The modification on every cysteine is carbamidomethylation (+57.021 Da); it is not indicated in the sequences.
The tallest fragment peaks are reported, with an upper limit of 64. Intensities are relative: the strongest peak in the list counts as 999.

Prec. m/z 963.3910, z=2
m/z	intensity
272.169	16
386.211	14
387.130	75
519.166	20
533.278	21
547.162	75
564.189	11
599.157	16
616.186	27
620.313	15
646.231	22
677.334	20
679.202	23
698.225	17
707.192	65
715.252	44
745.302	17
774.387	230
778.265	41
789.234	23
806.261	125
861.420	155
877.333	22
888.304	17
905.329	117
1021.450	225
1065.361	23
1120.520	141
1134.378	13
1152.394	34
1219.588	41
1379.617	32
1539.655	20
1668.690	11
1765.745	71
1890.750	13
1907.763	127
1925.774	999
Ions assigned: {"1925.774": "prec", "774.387": "y7", "1021.450": "y9", "861.420": "y8", "1120.520": "y10", "806.261": "b6", "905.329": "b7", "387.130": "b3", "547.162": "b4", "1765.745": "y15", "707.192": "b5", "1219.588": "y11", "778.265": "a6", "1152.394": "b9", "1379.617": "y12", "679.202": "a5", "1065.361": "b8", "877.333": "a7", "646.231": "int. PECCV", "533.278": "y4", "677.334": "y6", "519.166": "a4", "1539.655": "y13", "745.302": "int. PECCVV", "272.169": "y2", "620.313": "y5", "386.211": "y3", "1134.378": "b9-H2O", "1668.690": "y14"}
Sequence: CPECCVVCSPGSFNPR
Probability: 99%
Other contenders: -
Modifications: only the fixed ones
Molecular formula: C77H120N24O26S4
Calculated monoisotopic mass: 1924.7688 Da
Mass error: -0.7 ppm
Matched intensity: 90%
From protein: Zona pellucida-binding protein 1 (Zpbp, Q62522)
Protein's organism: Mus musculus
Observed mass: 1924.767 Da

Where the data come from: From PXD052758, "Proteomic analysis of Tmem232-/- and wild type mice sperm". Species of origin: Mus musculus. The sample: material: sperm from caudal epididymis; time: 8 weeks old; multiplexed genotypes: Tmem232 knockout and wild type. For digestion, trypsin was used. Instrument used: timsTOF Pro. Note that fragments of known charge are reported as if singly charged.